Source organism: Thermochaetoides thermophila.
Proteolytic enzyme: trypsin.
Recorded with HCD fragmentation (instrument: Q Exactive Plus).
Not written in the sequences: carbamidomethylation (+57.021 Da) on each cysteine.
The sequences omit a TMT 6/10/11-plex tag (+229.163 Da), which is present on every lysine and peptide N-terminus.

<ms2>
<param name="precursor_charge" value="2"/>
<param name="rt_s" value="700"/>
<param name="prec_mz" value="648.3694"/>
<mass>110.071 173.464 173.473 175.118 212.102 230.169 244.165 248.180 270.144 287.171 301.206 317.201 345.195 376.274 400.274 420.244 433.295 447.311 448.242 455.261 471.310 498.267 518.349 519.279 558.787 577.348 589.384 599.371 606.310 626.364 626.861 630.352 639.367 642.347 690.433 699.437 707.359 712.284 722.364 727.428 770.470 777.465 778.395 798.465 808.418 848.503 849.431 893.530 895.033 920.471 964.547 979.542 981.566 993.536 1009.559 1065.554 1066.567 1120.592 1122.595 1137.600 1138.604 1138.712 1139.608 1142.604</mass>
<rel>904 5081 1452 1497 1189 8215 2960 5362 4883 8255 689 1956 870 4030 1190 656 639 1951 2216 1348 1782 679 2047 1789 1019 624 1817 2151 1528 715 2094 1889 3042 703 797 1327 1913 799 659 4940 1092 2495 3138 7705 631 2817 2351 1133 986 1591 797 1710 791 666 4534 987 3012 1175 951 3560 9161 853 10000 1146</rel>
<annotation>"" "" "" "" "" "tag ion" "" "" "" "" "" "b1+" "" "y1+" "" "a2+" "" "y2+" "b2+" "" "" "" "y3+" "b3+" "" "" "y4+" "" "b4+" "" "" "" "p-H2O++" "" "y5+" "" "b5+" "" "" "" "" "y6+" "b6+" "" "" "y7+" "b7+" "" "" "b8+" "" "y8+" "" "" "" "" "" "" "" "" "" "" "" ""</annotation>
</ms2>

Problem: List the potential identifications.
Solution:
- SMASTAAAK [near certain, 99%]

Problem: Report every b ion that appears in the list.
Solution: b1, b2, b3, b4, b5, b6, b7 and b8.

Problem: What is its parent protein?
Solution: Uncharacterized protein (CTHT_0000880, G0RYX1, Chaetomium thermophilum), residues 414 to 422.

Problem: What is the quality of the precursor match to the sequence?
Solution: m/z (calc) = 648.3733; error = -6.0 ppm.

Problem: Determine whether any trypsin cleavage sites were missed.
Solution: None were missed.